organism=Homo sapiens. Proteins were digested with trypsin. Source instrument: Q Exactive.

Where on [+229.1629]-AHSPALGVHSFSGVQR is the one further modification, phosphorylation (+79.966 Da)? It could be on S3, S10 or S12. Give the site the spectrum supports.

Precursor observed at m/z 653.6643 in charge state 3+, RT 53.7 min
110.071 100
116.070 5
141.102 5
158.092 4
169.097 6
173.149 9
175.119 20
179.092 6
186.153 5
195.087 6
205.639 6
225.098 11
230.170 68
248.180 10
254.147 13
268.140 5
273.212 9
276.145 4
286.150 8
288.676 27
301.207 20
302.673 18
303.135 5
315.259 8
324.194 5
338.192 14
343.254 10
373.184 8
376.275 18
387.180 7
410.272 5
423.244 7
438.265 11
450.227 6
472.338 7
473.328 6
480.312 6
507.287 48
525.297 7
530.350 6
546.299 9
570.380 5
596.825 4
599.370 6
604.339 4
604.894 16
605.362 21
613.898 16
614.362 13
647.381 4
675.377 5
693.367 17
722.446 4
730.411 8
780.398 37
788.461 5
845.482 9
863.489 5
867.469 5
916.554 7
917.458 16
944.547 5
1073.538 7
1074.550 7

Evidence: b5 2+ at 387.180, y7 at 780.398 and y8 at 917.458. Fits S3. Does not fit S10. S3 accounts for y6 at 693.367, y7 at 780.398 and y8 at 917.458, which S12 cannot do. The location is S3: [+229.1629]-AHS[+79.9663]PALGVHSFSGVQR.

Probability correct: 99%
Peak identities: 110.07: imm(H); 141.10: internal PA-CO; 158.09: y1-NH3; 169.10: internal PA; 175.12: y1; 225.10: internal HS; 230.17: tag ion; 254.15: b3-H3PO4 2+; 273.21: a1; 286.15: y2-NH3; 301.21: b1; 302.67: b4-H3PO4 2+; 303.14: b3 2+; 338.19: b5-H3PO4 2+; 387.18: b5 2+; 410.27: a2; 423.24: b7-H3PO4 2+; 438.27: b2; 450.23: y8-H2O 2+; 507.29: b3-H3PO4; 546.30: y5; 604.34: b4-H3PO4; 675.38: b5-H3PO4; 693.37: y6; 780.40: y7; 788.46: b6-H3PO4; 845.48: b7-H3PO4; 917.46: y8; 944.55: b8-H3PO4; 1073.54: y10; 1074.55: y10 M+1